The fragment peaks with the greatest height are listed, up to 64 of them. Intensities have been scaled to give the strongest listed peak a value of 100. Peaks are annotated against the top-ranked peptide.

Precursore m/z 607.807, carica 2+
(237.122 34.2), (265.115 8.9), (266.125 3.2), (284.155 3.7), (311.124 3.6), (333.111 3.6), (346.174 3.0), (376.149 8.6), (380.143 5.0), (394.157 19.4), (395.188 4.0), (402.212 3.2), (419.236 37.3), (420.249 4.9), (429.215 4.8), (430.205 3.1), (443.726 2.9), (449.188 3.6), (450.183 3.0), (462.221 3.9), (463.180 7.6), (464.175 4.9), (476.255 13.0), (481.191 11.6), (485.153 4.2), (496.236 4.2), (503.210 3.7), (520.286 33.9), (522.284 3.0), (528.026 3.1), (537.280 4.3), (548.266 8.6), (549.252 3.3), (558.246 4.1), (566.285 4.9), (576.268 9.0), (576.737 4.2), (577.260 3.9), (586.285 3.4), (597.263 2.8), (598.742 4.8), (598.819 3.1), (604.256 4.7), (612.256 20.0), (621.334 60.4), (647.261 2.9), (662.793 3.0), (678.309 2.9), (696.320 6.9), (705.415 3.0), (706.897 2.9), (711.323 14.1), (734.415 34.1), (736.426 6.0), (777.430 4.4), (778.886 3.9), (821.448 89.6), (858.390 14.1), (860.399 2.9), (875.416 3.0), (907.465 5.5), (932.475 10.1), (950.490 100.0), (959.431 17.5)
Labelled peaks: 950.49 = y8 | 821.45 = y7 | 621.33 = y5 | 419.24 = y3 | 237.12 = a2 | 734.42 = y6 | 520.29 = y4 | 394.16 = b3 | 481.19 = b4 | 932.48 = y8-H2O | 576.27 = b5-H2O | 265.12 = b2 | 376.15 = b3-H2O | 463.18 = b4-H2O | 380.14 = int. YES | 402.21 = y3-NH3 | 875.42 = b8-H2O | 346.17 = int. TPF
Best match: TYESLTTPFR (99%)
Modified residues: none
Molecular formula: C55H83N13O18
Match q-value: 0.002
Source protein: Major capsid protein (14, Q9B0A7)
Location: 204-213
Protein's organism: Mycobacterium phage
Peptide ends: one end was not made by the enzyme

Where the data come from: The biological material was derived from Mycobacterium phage Bxb1. Experimental condition: material: purified phage particles; extract: SDS lysate, S-trap tryptic digest. Enzyme: trypsin. What were the spectra measured on? timsTOF Pro 2.